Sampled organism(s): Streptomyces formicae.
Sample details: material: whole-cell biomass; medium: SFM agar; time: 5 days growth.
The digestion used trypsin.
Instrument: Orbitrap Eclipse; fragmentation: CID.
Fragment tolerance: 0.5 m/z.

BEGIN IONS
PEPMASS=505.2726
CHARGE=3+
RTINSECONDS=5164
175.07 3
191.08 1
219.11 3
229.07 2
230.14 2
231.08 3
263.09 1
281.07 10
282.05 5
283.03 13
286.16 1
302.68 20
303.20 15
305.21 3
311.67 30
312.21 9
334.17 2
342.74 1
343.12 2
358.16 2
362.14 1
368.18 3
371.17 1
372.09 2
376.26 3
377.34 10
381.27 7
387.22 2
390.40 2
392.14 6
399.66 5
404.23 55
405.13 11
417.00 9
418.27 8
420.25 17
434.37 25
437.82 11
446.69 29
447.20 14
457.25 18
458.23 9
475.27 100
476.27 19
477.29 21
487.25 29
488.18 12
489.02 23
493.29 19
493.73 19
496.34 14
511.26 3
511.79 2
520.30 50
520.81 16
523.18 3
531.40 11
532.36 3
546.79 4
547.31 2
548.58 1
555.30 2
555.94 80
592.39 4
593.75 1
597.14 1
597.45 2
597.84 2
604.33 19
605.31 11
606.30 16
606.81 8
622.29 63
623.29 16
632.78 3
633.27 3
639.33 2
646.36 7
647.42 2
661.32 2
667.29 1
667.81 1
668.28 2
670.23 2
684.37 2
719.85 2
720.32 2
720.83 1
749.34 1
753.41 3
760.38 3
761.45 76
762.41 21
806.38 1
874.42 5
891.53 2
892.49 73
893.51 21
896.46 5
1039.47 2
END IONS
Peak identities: y1 +R at 175.07; y2 +Q at 303.20; y3 +T at 404.23; y4 +A at 475.27; y5 +F at 622.29; y5^2 at 311.67; y6 +M at 753.41; y6^2 at 377.34; b1 +[TMTpro]-L at 418.27; b2 +I at 531.40; b3 +D at 646.36; b4 +D at 761.45; b5 +M at 892.49; b5^2 at 446.69; b6^2 +F at 520.30; b7^2 +A at 555.94; b8^2 +T at 606.30; y4-H2O at 457.25; y5-H2O at 604.33; y5-H2O^2 at 302.68; y6-H2O^2 at 368.18; b5-H2O^2 at 437.82; b6-H2O^2 at 511.26; b7-H2O^2 at 546.79; b9-H2O^2 at 661.32; y3 isotope at 405.13; y4 isotope at 476.27; b2 isotope at 532.36; y5 isotope at 623.29; b3 isotope at 647.42; b4 isotope at 762.41; b5 isotope at 893.51
Proposed peptide: [TMTpro]-LIDDMFATQR
Posterior probability: 0.99
Modified residues: a TMTpro tag on the N-terminus
Molecular formula: C60[13C]7H109N15[15N]2O20S
Monoisotopic mass: 1512.7931 Da
Explained intensity: 67%
Cleavages seen: 9 of 9
Protein's organism: Streptomyces formicae
Observed mass: 1512.796 Da
Order not fixed by the main ion series: none